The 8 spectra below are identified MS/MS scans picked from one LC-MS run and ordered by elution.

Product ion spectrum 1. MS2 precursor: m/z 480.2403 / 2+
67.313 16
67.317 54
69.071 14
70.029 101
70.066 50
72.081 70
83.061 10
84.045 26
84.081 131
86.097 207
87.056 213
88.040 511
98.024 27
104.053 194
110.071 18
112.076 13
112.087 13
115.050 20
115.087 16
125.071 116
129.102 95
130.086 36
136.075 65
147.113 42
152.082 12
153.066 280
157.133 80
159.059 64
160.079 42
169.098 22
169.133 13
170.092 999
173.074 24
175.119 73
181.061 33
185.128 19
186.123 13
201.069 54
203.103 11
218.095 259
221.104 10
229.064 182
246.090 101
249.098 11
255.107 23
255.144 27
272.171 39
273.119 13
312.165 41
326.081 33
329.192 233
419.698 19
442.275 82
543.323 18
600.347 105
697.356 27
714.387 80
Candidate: NMNGTIGPR
Confidence: 99%
Other candidates: -
Calculated monoisotopic mass: 958.4654 Da
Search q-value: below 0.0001
Protein match: Putative pre-16S rRNA nuclease (BG04_1601, A0A0B6ACT4)
Observed mass: 958.466 Da
Order taken from the database: N1-M2
Labelled peaks: 70.07 [imm(P)], 86.10 [imm(L/I)], 87.06 [a1], 104.05 [imm(M)], 112.09 [imm(R-17)], 175.12 [y1], 218.10 [a2], 229.06 [b2-17], 246.09 [b2], 255.11 [int. NGT-18], 255.14 [y2-17], 272.17 [y2], 273.12 [int. NGT], 312.17 [y3-17], 329.19 [y3], 442.28 [y4], 543.32 [y5], 600.35 [y6], 697.36 [y7-17], 714.39 [y7]

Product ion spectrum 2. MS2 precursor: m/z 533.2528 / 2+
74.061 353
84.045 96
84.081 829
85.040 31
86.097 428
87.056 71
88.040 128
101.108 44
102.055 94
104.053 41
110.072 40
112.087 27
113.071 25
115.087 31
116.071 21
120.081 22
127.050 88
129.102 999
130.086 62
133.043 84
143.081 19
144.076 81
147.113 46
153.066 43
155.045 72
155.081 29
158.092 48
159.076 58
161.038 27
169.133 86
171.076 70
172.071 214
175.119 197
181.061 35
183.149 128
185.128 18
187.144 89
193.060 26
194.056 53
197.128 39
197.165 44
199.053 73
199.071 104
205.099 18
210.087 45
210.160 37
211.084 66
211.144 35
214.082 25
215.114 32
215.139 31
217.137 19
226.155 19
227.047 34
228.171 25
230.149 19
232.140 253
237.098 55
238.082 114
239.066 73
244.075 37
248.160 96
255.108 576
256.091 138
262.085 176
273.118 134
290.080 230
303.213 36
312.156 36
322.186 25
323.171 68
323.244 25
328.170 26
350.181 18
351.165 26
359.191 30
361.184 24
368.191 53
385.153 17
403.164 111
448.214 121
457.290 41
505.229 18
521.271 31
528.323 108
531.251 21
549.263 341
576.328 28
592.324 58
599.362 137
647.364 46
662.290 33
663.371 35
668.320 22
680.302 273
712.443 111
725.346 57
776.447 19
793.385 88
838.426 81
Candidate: NGTLMTSEGR
Confidence: 99%
Other candidates: -
Calculated monoisotopic mass: 1064.4921 Da
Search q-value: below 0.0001
Protein match: Queuine tRNA-ribosyltransferase (tgt, A0A0B6AS79)
Observed mass: 1064.491 Da
Order taken from the database: N1-G2
Labelled peaks: 74.06 [imm(T)], 84.05 [imm(E-18)], 86.10 [imm(L/I)], 87.06 [a1], 102.06 [imm(E)], 104.05 [imm(M)], 112.09 [imm(R-17)], 144.08 [a2], 155.05 [b2-17], 158.09 [y1-17], 172.07 [b2], 175.12 [y1], 215.11 [y2-17], 232.14 [y2], 255.11 [b3-18], 256.09 [b3-17], 273.12 [b3], 361.18 [y3], 368.19 [b4-18], 448.21 [y4], 531.25 [y5-18], 549.26 [y5], 662.29 [y6-18], 680.30 [y6], 793.39 [y7]

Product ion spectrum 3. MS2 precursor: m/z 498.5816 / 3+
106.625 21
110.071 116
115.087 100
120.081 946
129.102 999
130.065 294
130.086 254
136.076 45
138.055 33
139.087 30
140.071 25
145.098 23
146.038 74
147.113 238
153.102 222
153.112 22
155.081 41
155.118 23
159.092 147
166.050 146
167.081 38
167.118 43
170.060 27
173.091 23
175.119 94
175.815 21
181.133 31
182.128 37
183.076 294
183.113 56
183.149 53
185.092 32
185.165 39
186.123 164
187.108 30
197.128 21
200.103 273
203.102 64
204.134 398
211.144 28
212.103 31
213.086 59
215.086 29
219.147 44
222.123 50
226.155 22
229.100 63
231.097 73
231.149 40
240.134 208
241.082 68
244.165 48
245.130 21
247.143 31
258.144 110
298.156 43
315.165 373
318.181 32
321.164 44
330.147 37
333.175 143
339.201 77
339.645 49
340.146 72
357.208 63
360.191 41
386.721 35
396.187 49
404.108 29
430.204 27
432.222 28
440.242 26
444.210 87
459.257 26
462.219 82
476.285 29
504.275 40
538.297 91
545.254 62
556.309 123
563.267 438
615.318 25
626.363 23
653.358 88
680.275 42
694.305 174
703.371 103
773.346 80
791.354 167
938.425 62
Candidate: AQEKVFPMTEEGK
Confidence: 99%
Other candidates: -
Calculated monoisotopic mass: 1492.7232 Da
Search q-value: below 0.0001
Protein match: Transcription elongation factor GreA (greA, A0A0B6A9Y6)
Observed mass: 1492.723 Da
Order taken from the database: A1-Q2, E3-V5
Labelled peaks: 120.08 [imm(F)], 129.10 [y1-18], 130.09 [y1-17], 147.11 [y1], 183.08 [b2-17], 186.12 [y2-18], 187.11 [y2-17], 200.10 [b2], 203.10 [int. TE-28], 204.13 [y2], 213.09 [int. TE-18], 219.15 [int. VF-28], 229.10 [int. PM], 231.10 [int. TE], 240.13 [int. EK-18], 245.13 [int. FP], 247.14 [int. VF], 258.14 [int. EK], 315.17 [y3-18], 330.15 [int. PMT], 333.18 [y3], 396.19 [y7^2], 444.21 [y4-18], 462.22 [y4], 538.30 [b5-18], 545.25 [y5-18], 556.31 [b5], 563.27 [y5], 694.31 [y6], 703.37 [b6], 773.35 [y7-18], 791.35 [y7], 938.43 [y8]

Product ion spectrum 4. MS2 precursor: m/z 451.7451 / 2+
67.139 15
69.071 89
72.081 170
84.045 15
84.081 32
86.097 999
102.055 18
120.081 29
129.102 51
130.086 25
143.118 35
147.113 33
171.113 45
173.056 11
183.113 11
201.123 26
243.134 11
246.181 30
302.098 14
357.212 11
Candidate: IGDEIEVK
Confidence: 90%
Other candidates: -
Calculated monoisotopic mass: 901.4757 Da
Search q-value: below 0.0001
Protein match: Ribonuclease R (rnr, A0A0B6ANJ0)
Observed mass: 901.476 Da
Order taken from the database: I1-G2, D3-E6
Labelled peaks: 72.08 [imm(V)], 84.05 [imm(E-18)], 84.08 [imm(K-17)], 86.10 [imm(L/I)], 102.06 [imm(E)], 129.10 [y1-18], 130.09 [y1-17], 143.12 [a2], 147.11 [y1], 171.11 [b2], 173.06 [int. GD], 243.13 [int. EI], 246.18 [y2], 302.10 [int. GDE], 357.21 [y3-18]

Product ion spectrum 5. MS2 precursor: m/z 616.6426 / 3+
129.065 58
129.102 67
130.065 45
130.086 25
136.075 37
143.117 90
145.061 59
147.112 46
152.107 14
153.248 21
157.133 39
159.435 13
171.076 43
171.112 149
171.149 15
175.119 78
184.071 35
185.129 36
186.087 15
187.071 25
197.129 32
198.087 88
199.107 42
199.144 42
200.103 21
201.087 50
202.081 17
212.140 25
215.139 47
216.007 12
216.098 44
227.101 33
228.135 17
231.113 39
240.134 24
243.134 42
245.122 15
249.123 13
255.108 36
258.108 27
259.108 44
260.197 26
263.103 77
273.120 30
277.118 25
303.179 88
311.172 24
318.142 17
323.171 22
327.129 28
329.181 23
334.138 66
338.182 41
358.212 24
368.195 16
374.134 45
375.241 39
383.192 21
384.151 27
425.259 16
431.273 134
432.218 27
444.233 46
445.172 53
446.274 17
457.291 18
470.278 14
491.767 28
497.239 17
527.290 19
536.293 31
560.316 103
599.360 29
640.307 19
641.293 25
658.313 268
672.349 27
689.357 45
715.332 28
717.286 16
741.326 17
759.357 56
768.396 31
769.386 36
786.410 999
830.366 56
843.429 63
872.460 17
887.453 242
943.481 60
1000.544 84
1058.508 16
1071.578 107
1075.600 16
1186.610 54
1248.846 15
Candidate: LGSGAEFDALTPEEQRK
Confidence: 99%
Other candidates: -
Calculated monoisotopic mass: 1846.9061 Da
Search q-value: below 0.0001
Protein match: FMN dependent NADH:quinone oxidoreductase (azoR2, A0A0B6APY5)
Observed mass: 1846.906 Da
Order taken from the database: L1-G2, S3-F7, Q15-R16
Labelled peaks: 129.07 [int. GA], 129.10 [y1-18], 130.09 [y1-17], 143.12 [a2], 145.06 [int. GS], 147.11 [y1], 157.13 [int. AL-28], 171.11 [b2], 184.07 [int. GSG-18], 185.13 [int. AL], 187.07 [int. DA], 197.13 [int. LT-18], 198.09 [int. SGA-18], 199.11 [int. TP], 201.09 [int. AE], 202.08 [int. GSG], 215.14 [int. LT], 216.10 [int. SGA], 227.10 [int. PE], 240.13 [b3-18], 249.12 [int. EF-28], 258.11 [int. EQ], 259.11 [int. EF-18], 263.10 [int. FD], 273.12 [int. GSGA], 277.12 [int. EF], 334.14 [int. FDA], 368.20 [b5-18], 431.27 [y3], 444.23 [y7^2], 491.77 [y8-18^2], 497.24 [b6-18], 527.29 [y9-18^2], 536.29 [y9^2], 560.32 [y4], 640.31 [int. PEEQR], 689.36 [y5], 768.40 [y6-18], 769.39 [y6-17], 786.41 [y6], 830.37 [b9-18], 887.45 [y7], 1000.54 [y8], 1071.58 [y9], 1186.61 [y10]

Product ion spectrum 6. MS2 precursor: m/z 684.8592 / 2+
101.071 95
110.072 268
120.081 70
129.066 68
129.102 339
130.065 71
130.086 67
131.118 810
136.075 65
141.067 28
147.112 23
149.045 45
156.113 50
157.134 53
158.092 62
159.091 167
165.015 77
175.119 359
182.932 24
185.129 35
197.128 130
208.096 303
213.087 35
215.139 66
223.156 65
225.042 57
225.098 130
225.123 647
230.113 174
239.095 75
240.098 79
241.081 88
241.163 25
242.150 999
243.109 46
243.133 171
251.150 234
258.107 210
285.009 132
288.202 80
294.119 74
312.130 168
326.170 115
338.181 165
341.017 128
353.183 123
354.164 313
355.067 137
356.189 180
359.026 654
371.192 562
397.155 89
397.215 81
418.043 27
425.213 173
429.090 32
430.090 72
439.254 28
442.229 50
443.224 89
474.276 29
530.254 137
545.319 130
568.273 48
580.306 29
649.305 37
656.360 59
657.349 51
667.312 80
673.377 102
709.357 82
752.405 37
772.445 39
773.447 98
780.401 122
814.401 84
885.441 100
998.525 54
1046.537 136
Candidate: LQEIAGNISSHLS
Confidence: 99%
Other candidates: -
Calculated monoisotopic mass: 1367.7045 Da
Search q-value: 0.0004
Protein match: Protein hit (hit, A0A0B6A5T1)
Observed mass: 1367.704 Da
Order taken from the database: L1-Q2, G6-I8, H11-S13
Labelled peaks: 101.07 [imm(Q)], 110.07 [imm(H)], 225.12 [b2-17], 242.15 [b2], 243.11 [int. AGN], 294.12 [int. SSH-18], 312.13 [int. SSH], 338.18 [y3-18], 353.18 [b3-18], 354.16 [b3-17], 356.19 [y3], 371.19 [b3], 425.21 [y4-18], 442.23 [int. QEIA], 443.22 [y4], 530.25 [y5], 709.36 [b7-17], 814.40 [y8], 885.44 [y9], 998.53 [y10]

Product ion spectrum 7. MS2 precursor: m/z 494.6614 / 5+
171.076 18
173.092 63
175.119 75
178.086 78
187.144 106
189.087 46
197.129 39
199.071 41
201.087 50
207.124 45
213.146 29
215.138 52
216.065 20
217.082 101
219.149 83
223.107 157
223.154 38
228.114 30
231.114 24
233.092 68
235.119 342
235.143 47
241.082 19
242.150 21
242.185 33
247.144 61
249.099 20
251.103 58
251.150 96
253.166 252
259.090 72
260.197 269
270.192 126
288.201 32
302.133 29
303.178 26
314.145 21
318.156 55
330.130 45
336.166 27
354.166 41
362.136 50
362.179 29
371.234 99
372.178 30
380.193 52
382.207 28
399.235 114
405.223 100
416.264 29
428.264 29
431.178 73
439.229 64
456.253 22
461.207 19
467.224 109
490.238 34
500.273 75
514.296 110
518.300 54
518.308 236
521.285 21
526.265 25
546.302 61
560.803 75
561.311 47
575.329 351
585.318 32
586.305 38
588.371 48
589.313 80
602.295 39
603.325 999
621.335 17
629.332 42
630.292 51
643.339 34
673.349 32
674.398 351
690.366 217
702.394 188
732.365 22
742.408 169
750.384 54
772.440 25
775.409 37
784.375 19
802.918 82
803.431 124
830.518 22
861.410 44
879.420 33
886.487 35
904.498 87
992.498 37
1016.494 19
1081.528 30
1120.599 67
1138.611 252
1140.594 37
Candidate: IREFGVYSELHPHTITAEEIK
Confidence: 99%
Other candidates: -
Calculated monoisotopic mass: 2468.2700 Da
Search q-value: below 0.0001
Protein match: GMP synthase [glutamine-hydrolyzing] (guaA, A0A0B6AGB1)
Observed mass: 2468.271 Da
Order taken from the database: I1-R2, S8-E9, L10-H11, T14-I15, T16-E19, I20-K21
Labelled peaks: 173.09 [int. TA], 187.14 [int. TI-28], 189.09 [int. SE-28], 197.13 [int. TI-18], 199.07 [int. SE-18], 201.09 [int. AE], 207.12 [int. HP-28], 215.14 [int. TI], 217.08 [int. SE], 223.11 [int. YS-28], 223.15 [int. LH-28], 233.09 [int. YS-18], 235.12 [int. HP], 241.08 [int. EE-18], 242.19 [y2-18], 251.10 [int. YS], 251.15 [int. LH], 253.17 [b2-17], 259.09 [int. EE], 260.20 [y2], 270.19 [b2], 302.13 [int. TAE], 318.16 [int. PHT-18], 330.13 [int. AEE], 336.17 [int. PHT], 372.18 [int. HPH], 380.19 [int. ELH], 382.21 [b3-17], 399.24 [b3], 431.18 [int. TAEE], 467.22 [int. SELH], 490.24 [int. REFG], 500.27 [y4-18], 518.31 [a4], 521.29 [y9^2], 546.30 [b4], 560.80 [y10-18^2], 575.33 [a5], 585.32 [b5-18], 603.33 [b5], 621.34 [int. PHTITA], 629.33 [y11-18^2], 674.40 [a6], 690.37 [y6], 702.39 [b6], 802.92 [y14^2], 886.49 [y8-18], 904.50 [y8], 1081.53 [b9], 1120.60 [y10-18], 1138.61 [y10]

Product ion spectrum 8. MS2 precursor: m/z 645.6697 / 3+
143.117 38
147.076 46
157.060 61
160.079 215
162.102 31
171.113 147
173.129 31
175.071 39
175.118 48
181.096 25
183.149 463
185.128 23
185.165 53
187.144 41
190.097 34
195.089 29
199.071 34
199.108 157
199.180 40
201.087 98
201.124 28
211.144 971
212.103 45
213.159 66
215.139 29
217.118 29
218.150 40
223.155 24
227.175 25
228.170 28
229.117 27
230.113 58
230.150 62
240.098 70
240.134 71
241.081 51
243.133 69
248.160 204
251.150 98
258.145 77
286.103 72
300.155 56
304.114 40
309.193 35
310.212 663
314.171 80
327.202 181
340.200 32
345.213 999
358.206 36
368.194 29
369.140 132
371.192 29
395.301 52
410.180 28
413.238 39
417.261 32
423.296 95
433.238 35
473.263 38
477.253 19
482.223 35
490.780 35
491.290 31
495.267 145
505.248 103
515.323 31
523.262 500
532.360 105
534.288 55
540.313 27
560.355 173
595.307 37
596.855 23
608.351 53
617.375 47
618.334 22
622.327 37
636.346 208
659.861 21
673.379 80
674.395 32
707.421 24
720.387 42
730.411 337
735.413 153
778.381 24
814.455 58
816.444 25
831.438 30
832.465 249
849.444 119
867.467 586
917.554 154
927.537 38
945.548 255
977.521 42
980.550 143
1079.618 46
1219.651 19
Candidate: SSELAEVIEKESVTSQAK
Confidence: 90%
Other candidates: -
Calculated monoisotopic mass: 1933.9844 Da
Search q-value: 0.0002
Protein match: Methyl-accepting chemotaxis (MCP) signaling domain protein (BG04_807, A0A0B6AR98)
Observed mass: 1933.987 Da
Order taken from the database: L4-E6, I8-E9, K10-E11, S12-V13, S15-Q16, A17-K18
Labelled peaks: 147.08 [a2], 157.06 [b2-18], 175.07 [b2], 201.12 [y2-17], 218.15 [y2], 286.10 [b3-18], 304.11 [b3], 433.24 [y4], 534.29 [y5], 659.86 [y12^2], 720.39 [y7], 816.44 [y15^2], 977.52 [y9], 1219.65 [y11]

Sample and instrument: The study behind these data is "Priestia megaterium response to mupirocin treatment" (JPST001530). The sample material stems from Priestia megaterium NBRC 15308 = ATCC 14581. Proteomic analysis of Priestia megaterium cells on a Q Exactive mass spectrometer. Digest: trypsin. MS instrument: Q Exactive.